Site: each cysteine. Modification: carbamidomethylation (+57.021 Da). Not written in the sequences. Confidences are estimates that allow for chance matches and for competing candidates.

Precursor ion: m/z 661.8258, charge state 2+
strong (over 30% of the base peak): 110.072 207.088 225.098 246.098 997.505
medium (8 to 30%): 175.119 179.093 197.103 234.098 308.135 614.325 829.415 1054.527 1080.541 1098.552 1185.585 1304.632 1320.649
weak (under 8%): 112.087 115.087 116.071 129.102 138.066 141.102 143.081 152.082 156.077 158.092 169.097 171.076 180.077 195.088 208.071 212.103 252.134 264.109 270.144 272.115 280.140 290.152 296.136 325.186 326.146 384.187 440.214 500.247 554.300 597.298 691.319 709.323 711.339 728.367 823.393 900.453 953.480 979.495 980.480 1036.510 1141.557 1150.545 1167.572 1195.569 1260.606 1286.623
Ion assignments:
mz,ion
175.12,y1
614.33,y5
728.37,y6
829.42,y7
900.45,y8
997.51,y9
1098.55,y10
1185.59,y11
225.10,b2
326.15,b3
709.32,b7
158.09,y1-NH3
500.25,y4-NH3
597.30,y5-NH3
711.34,y6-NH3
979.50,y9-H2O
980.48,y9-NH3
1080.54,y10-H2O
1167.57,y11-H2O
207.09,b2-H2O
308.14,b3-H2O
691.32,b7-H2O
197.10,a2
141.10,int(PA-CO)
169.10,int(PA)
212.10,int(NP)
252.13,int(TPA-H2O)
270.14,int(TPA)
325.19,int(PNI)
384.19,int(PATN)
440.21,int(PNID)
110.07,immonium H
112.09,immonium R-NH3
Interpretation: HSTPATNPNIDR 0.99
Calculated monoisotopic mass: 1321.6375 Da; Matched intensity: 76%; Backbone bonds with an ion: 8 of 11; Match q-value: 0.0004; Observed mass: 1321.637 Da

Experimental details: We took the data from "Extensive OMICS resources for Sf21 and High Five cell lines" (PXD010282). The study covers Spodoptera frugiperda and Trichoplusia ni. The sample: strain: Sf21; material: cells; extract: tryptic peptides, high pH reversed-phase prefractionated; method: MaxQuant Andromeda peak list, HCD FTMS. enzyme=trypsin. Charge deconvolution was applied to those fragments whose charge was readable.